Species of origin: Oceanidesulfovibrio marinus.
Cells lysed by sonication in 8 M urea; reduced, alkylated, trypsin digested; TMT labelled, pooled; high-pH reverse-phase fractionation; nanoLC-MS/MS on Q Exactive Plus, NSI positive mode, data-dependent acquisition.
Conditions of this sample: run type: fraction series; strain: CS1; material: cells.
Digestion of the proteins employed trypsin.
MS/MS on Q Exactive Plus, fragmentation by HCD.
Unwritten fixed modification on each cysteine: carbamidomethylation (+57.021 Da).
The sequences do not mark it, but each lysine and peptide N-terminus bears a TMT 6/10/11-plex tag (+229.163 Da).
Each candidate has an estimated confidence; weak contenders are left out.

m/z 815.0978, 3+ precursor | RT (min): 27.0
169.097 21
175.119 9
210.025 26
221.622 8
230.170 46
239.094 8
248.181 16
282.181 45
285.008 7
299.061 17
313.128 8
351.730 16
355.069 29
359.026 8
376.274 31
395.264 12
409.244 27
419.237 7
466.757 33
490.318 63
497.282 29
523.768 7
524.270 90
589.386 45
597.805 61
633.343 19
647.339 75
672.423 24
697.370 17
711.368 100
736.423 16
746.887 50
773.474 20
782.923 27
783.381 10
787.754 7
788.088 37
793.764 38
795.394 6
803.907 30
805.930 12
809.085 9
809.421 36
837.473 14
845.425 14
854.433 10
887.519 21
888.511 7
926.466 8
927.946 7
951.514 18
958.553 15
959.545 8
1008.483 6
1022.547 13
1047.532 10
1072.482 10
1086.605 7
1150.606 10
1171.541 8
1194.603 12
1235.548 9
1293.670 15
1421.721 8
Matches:
* KDDDDFVQANTM(+15.99)VNK - confident, 99%
Modified residues: oxidation on M12 | Elemental formula: C96[13C]12H174N23[15N]3O35S | Calculated mass: 2442.2669 Da | Share of listed intensity explained: 69% | Backbone bonds with an ion: 13 of 14 | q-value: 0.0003 | Neutral mass: 2442.272 Da | Peptide ends: one end was not made by the enzyme | Residues the ladder does not order: K1-D2
Annotation:
- y1 +K, 376.274
- y2 +N, 490.318
- y3 +V, 589.386
- y4 +M(+15.99), 736.423
- y5 +T, 837.473
- y5(2+), 419.237
- y6 +N, 951.514
- y7 +A, 1022.547
- y8 +Q, 1150.606
- b2(2+) +KD, 351.730
- b3(2+) +D, 409.244
- b4(2+) +D, 466.757
- b5 +D, 1047.532
- b5(2+), 524.270
- b6 +F, 1194.603
- b6(2+), 597.805
- b7 +V, 1293.670
- b7(2+), 647.339
- b8 +Q, 1421.721
- b8(2+), 711.368
- b9(2+) +A, 746.887
- b10(2+) +N, 803.907
- b11(2+) +T, 854.433
- b12(2+) +M(+15.99), 927.946
- y4-CH4SO, 672.423
- y5-CH4SO, 773.474
- y6-CH4SO, 887.519
- y7-CH4SO, 958.553
- y8-CH4SO, 1086.605
- b10-NH3(2+), 795.394
- b11-H2O(2+), 845.425
- p-CH4SO(3+), 793.764
- p-H2O(3+), 809.085
- p-NH3(3+), 809.421
- whole tag, 230.170